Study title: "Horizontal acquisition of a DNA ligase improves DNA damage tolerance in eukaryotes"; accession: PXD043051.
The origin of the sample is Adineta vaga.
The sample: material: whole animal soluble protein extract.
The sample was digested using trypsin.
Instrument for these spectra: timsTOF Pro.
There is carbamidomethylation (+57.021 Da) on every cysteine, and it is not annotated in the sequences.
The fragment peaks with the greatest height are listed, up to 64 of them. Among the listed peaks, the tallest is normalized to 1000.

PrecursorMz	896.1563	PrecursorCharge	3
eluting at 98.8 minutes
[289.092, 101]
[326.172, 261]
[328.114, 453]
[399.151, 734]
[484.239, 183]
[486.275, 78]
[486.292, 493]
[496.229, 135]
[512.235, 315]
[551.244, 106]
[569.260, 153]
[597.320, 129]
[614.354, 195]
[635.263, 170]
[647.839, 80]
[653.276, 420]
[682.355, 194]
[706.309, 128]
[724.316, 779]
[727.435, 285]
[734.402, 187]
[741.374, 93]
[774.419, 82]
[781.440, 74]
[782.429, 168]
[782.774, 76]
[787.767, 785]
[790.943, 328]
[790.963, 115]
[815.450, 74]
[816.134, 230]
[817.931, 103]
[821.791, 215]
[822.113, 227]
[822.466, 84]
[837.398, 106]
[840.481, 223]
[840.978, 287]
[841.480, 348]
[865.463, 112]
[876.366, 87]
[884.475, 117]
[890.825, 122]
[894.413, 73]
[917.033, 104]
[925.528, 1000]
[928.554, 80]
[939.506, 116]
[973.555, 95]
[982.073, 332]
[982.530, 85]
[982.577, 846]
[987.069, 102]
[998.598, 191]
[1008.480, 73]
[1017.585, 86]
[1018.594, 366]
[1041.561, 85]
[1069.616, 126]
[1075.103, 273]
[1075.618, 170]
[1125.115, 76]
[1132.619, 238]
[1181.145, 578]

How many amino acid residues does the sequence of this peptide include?
It has 25 residues.

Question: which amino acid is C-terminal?
K (lysine).

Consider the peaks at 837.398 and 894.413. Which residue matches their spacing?
The interval measures 57.015 and matches glycine (G), residue mass 57.021.

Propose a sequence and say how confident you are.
{"[Gln->pyro-Glu]-QLTPDDALGIVLFNHAATVLQPIEK": "confident, 99%"}

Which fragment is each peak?
326.172 b(3), 328.114 int(PDD), 399.151 int(PDDA), 486.292 y(4), 512.235 int(PDDAL), 569.260 int(PDDALG), 597.320 y(5)-NH3, 614.354 y(5), 635.263 b(6)-H2O, 653.276 b(6), 706.309 b(7)-H2O, 724.316 b(7), 727.435 y(6), 734.402 y(13)++, 782.429 y(14)-NH3++, 787.767 y(22)+++, 790.943 y(14)++, 837.398 b(8), 840.481 y(15)++, 840.978 y(15)++ 13C, 841.480 y(15)++ 13C2, 894.413 b(9), 925.528 y(17)++, 973.555 y(18)-NH3++, 982.073 y(18)++, 1017.585 y(19)++, 1069.616 y(10), 1075.103 y(20)++, 1132.619 y(21)++, 1181.145 y(22)++